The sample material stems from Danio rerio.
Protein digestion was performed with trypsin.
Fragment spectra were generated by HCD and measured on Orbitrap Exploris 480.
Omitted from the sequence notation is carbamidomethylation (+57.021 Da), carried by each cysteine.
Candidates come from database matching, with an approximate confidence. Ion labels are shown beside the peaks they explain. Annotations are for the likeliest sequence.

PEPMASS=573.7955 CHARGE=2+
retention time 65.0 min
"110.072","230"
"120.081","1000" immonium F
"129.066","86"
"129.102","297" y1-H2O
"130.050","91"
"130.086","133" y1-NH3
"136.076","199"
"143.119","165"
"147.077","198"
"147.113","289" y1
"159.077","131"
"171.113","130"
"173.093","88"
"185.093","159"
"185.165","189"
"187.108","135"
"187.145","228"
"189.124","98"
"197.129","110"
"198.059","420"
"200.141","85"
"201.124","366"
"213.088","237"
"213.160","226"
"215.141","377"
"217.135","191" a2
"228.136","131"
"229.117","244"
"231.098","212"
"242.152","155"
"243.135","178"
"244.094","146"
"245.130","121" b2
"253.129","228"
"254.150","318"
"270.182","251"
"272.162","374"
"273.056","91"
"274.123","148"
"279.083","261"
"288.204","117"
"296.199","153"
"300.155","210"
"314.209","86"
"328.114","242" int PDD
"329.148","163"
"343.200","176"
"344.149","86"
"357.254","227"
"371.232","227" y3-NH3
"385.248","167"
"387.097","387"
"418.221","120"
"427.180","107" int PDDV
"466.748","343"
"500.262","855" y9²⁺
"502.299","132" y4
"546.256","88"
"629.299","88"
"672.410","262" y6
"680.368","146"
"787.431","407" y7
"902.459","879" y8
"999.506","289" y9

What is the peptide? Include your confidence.
- FPDDVANQLK (99%)

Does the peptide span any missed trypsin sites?
No missed sites.

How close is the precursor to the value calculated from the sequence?
m/z calculated: 573.7931. Resulting error: +4.1 ppm.

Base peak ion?
It is immonium F at m/z 120.081: the immonium ion of phenylalanine.

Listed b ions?
b2.